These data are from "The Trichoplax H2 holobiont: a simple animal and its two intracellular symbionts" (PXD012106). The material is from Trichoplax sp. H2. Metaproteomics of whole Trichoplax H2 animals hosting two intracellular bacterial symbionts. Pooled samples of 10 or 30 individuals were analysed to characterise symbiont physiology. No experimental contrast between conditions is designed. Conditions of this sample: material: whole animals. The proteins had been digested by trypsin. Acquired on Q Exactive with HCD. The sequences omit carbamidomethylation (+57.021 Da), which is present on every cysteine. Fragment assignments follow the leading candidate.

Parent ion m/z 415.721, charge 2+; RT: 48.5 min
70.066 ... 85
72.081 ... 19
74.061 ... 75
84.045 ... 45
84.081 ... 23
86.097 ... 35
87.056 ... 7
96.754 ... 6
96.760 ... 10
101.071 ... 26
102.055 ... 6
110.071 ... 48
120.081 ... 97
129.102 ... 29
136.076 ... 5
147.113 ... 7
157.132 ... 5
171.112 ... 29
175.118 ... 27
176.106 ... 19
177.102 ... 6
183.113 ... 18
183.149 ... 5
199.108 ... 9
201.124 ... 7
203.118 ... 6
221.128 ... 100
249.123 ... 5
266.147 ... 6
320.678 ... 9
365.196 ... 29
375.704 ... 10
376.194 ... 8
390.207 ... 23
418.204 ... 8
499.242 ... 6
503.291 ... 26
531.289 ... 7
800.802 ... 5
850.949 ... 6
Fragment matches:
175.118  y1 +R
418.204  y3 +QD
531.289  y4 +L
266.147  y4 2+
365.196  y6 2+ +PT
199.108  b2 +TP
74.061  a1
171.112  a2
70.066  imm. P
84.045  imm. Q-NH3
86.097  imm. L/I
101.071  imm. Q
Suggested sequence: TPTLQDR
Confidence: 0.95
Chemical formula: C34H59N11O13
Intensity explained: 42%
Neutral mass: 829.427 Da